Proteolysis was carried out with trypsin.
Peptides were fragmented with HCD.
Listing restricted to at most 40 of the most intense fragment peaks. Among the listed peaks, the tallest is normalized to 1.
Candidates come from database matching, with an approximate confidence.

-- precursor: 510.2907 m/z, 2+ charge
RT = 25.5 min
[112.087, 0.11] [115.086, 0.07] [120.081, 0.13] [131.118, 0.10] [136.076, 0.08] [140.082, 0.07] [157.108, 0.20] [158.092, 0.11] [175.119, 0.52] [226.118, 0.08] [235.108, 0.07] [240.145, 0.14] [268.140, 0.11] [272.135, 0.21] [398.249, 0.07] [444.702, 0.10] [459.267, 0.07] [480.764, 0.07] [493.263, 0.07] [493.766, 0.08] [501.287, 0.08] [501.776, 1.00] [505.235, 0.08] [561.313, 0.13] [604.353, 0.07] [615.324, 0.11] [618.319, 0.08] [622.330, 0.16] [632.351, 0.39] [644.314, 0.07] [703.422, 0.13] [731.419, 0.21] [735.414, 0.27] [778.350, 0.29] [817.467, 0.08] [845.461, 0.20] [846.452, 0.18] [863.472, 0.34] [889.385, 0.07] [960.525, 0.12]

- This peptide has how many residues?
  The peptide is 8 residues long.

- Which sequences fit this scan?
  RQLYAVNR
Estimated probability: 0.99

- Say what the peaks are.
  - y1, 175.119
- y4, 459.267
- y5, 622.330
- y6, 735.414
- y7, 863.472
- b3, 398.249
- b4, 561.313
- b5, 632.351
- b6, 731.419
- b7, 845.461
- y1-H2O, 157.108
- y1-NH3, 158.092
- y2-NH3, 272.135
- y7-NH3, 846.452
- b2-NH3, 268.140
- b5-NH3, 615.324
- a5, 604.353
- a6, 703.422
- a7, 817.467
- precursor-H2O++, 501.287
- precursor-NH3++, 501.776
- internal-YA, 235.108
- Imm-R-NH3, 112.087
- Imm-Y, 136.076

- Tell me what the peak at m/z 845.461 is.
  The annotation at m/z 845.461 is b7, which stands for the first 7 residues (RQLYAVN), charge 1+.

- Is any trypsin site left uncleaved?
  Missed sites: 1, after R1.

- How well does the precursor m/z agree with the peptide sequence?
  m/z (calc) = 510.2909; error = -0.4 ppm.

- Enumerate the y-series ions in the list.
  y1, y4, y5, y6 and y7.